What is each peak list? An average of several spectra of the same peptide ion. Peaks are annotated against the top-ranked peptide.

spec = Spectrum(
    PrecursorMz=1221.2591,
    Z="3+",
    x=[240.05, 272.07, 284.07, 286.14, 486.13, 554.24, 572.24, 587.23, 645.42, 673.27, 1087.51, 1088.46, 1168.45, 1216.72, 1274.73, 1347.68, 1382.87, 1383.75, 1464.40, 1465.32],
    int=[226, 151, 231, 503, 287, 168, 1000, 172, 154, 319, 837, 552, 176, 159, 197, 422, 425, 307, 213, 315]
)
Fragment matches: 286.14 = b2 | 486.13 = b4 | 554.24 = y6-H2O | 572.24 = y6 | 587.23 = b5 | 673.27 = y7 | 1087.51 = y11 | 1088.46 = y11 13C | 1347.68 = y25²⁺ | 1382.87 = y26²⁺ | 1464.40 = y27²⁺
Top candidate: VWAETFYAMAEN(deam)NVM(ox)FEGILLKPSMVTPGAEAK (0.45); else VWAETFYAM(ox)AENN(deam)VMFEGILLKPSMVTPGAEAK (0.20); else VWAETFYAM(ox)AEN(deam)NVMFEGILLKPSMVTPGAEAK (0.20); else another sequence or form (0.15)
Same sequence; the site is what is uncertain.

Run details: Organism of origin: Zea mays. Peptides were fragmented with HCD. Fragment tolerance: 0.5 m/z.